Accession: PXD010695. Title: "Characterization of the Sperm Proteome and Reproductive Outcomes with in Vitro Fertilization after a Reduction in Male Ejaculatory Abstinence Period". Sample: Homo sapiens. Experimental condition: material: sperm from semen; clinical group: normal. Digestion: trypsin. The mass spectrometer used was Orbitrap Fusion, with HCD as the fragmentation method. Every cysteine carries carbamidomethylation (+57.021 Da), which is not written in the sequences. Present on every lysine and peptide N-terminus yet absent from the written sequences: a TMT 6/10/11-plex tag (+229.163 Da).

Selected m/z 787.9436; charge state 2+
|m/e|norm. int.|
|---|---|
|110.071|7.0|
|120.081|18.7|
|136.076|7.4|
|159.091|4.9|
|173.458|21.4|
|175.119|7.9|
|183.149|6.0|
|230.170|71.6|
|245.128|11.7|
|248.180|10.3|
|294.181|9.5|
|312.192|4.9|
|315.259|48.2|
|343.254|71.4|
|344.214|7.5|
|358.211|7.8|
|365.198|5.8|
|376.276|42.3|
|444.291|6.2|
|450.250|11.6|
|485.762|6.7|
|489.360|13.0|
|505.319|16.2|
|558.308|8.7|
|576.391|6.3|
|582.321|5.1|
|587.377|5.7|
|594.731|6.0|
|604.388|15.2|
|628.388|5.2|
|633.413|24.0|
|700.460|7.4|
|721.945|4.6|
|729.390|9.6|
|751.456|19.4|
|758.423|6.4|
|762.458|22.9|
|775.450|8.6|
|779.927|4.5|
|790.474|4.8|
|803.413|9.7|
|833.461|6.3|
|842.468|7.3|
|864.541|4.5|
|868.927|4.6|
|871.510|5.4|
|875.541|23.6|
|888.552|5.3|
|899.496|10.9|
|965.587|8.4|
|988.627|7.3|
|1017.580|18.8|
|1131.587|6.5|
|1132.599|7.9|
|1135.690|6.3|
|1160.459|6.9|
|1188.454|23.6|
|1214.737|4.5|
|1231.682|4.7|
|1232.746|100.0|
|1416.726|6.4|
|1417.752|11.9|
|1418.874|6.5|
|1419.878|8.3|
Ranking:
1. NVDTVLMELGVR: 0.90
Error: +1.6 ppm
Bond coverage: 7 of 11
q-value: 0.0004
Source protein: Exocyst complex component 5 (EXOC5, O00471)
Residues: 598-609
Neutral mass: 1573.873 Da
Interpreted peaks: 175.12 = y1+; 230.17 = whole tag; 344.21 = b1+; 444.29 = y4+; 450.25 = y8-NH3++; 558.31 = b3+; 758.42 = b5+; 871.51 = b6+; 899.50 = y8-NH3+; 1017.58 = y9+; 1131.59 = b8+; 1132.60 = y10+; 1231.68 = y11+
Likely also present: IPFILEGSLK/2 at m/z 788.00, with 376.28 = y1+; 489.36 = y2+; 576.39 = y3+; 587.38 = b3+; 633.41 = y4+; 700.46 = b4+; 762.46 = y5+; 875.54 = y6+; 988.63 = y7+; 1135.69 = y8+; 1232.75 = y9+